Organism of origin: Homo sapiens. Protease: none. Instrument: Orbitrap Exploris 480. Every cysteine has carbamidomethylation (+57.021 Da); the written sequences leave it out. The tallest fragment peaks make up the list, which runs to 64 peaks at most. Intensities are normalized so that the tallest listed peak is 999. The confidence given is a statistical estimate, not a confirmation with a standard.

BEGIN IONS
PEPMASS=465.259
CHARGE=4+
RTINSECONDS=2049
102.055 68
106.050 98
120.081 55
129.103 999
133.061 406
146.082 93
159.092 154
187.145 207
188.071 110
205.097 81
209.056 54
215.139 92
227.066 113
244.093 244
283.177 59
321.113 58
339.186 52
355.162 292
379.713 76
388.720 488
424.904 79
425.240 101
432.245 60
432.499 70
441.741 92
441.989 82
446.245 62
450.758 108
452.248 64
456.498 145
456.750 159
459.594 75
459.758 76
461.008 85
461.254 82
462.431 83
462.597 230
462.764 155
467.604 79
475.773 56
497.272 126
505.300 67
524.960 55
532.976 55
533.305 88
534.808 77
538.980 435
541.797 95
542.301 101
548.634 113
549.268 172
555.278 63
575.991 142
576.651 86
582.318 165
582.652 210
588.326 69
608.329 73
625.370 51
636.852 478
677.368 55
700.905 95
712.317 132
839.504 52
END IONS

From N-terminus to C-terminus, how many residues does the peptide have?
16 residues in total.

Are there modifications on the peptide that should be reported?
None.

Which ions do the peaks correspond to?
205.10	y1 +W
549.27	y4 +TDK
677.37	y5 +K
339.19	y5^2
388.72	y6^2 +V
588.33	y10^2
636.85	y11^2 +P
424.90	y11^3
700.91	y12^2 +K
467.60	y12^3
505.30	y13^3 +L
538.98	y14^3 +T
244.09	b2 +DQ
541.80	b10^2
379.71	y6-H2O^2
227.07	b2-NH3
475.77	b9-NH3^2
283.18	int KPG
497.27	int PGKVD
159.09	imm(W)
425.24	y11^3 isotope
542.30	b10^2 isotope

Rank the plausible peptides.
DQTLKPGKVDVKTDKW, 99%

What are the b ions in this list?
b2 and b10.